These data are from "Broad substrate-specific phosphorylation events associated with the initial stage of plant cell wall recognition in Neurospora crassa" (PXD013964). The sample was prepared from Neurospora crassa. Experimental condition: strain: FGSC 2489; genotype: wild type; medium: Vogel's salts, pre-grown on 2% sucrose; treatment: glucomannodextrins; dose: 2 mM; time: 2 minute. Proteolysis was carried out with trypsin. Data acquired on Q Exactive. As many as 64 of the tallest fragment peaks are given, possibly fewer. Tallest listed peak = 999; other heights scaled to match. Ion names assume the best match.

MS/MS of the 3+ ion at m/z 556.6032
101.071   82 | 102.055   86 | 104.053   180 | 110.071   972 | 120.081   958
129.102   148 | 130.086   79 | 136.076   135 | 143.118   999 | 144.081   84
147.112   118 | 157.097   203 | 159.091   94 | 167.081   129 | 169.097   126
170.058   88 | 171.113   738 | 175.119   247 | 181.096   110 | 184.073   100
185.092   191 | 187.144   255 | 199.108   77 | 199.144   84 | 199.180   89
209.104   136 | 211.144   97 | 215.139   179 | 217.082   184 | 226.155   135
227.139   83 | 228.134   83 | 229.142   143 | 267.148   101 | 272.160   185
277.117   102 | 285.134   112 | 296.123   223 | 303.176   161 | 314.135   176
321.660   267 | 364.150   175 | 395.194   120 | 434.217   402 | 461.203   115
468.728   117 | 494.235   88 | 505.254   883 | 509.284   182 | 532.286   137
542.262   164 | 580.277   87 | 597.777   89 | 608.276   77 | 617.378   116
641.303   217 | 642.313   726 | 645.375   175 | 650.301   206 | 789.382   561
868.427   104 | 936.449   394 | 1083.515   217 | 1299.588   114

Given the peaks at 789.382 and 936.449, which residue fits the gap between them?
The match is phenylalanine (F): gap 147.067, residue mass 147.068.

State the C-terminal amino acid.
Arginine, R.

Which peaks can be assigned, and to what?
102.06 E immonium, 104.05 M immonium, 110.07 H immonium, 120.08 F immonium, 143.12 a(2), 157.10 PS-CO internal, 167.08 PS-H2O internal, 171.11 b(2), 175.12 y(1), 181.10 TP-H2O internal, 185.09 PS internal, 187.14 LT-CO internal, 199.11 TP internal, 209.10 HA internal, 215.14 LT internal, 217.08 SE internal, 272.16 b(3), 277.12 EF internal, 285.13 FH internal, 296.12 PSE-H2O internal, 303.18 y(3), 314.14 PSE internal, 321.66 y(6) 2+, 364.15 SEF internal, 395.19 y(7) 2+, 434.22 y(4), 461.20 PSEF internal, 468.73 y(8) 2+, 505.25 y(5), 542.26 y(9) 2+, 597.78 y(10)-H2O 2+, 642.31 y(6), 650.30 y(11) 2+, 789.38 y(7), 936.45 y(8), 1083.52 y(9), 1299.59 y(11)

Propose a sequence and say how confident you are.
GLTPSEFFFHAMAGR, 99%

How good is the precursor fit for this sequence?
The m/z should be 556.6048 in theory, so the error is -2.9 ppm.

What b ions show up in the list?
b2 and b3.

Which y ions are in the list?
y1, y3, y4, y5, y6, y7, y8, y9 and y11.